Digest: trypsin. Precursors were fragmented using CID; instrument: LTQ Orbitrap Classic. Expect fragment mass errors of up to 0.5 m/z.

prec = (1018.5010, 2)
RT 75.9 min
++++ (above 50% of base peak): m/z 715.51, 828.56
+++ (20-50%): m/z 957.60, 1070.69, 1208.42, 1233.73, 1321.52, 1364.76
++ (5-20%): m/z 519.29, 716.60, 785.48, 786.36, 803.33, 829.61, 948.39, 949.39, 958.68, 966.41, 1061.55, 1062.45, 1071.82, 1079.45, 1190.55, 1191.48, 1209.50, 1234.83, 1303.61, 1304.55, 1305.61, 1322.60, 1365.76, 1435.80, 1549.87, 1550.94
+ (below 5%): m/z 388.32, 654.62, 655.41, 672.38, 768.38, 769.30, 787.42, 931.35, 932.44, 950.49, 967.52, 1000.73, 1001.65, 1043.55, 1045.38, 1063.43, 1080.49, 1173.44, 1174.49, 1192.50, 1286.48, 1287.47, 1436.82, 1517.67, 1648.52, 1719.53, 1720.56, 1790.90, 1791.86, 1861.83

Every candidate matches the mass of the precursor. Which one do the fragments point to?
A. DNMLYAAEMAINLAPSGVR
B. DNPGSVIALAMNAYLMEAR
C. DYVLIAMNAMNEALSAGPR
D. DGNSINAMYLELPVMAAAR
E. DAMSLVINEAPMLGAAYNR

DGNSINAMYLELPVMAAAR, choice D.

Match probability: 99%
Fragment matches: 715.51 (y7), 828.56 (y8), 957.60 (y9), 1233.73 (y11), 1070.69 (y10), 1321.52 (b12), 1364.76 (y12), 1549.87 (y14), 1304.55 (b12-NH3), 1303.61 (b12-H2O), 716.60 (y7 M+1), 949.39 (b9-NH3), 1322.60 (b12 M+1), 1234.83 (y11 M+1), 1079.45 (b10), 786.36 (b8-NH3), 966.41 (b9), 1191.48 (b11-NH3), 1062.45 (b10-NH3), 1071.82 (y10 M+1), 829.61 (y8 M+1), 958.68 (y9 M+1), 1435.80 (y13), 1550.94 (y14 M+1), 1190.55 (b11-H2O), 1061.55 (b10-H2O), 1365.76 (y12 M+1), 948.39 (b9-H2O), 803.33 (b8), 785.48 (b8-H2O), 1305.61 (b12-NH3 M+1), 519.29 (y5), 672.38 (b7), 655.41 (b7-NH3), 1080.49 (b10 M+1), 388.32 (y4), 1192.50 (b11-NH3 M+1), 787.42 (b8-NH3 M+1), 1861.83 (b18), 1517.67 (b14), 1436.82 (y13 M+1), 1063.43 (b10-NH3 M+1), 950.49 (b9-NH3 M+1), 967.52 (b9 M+1), 1791.86 (b17 M+1), 1790.90 (b17)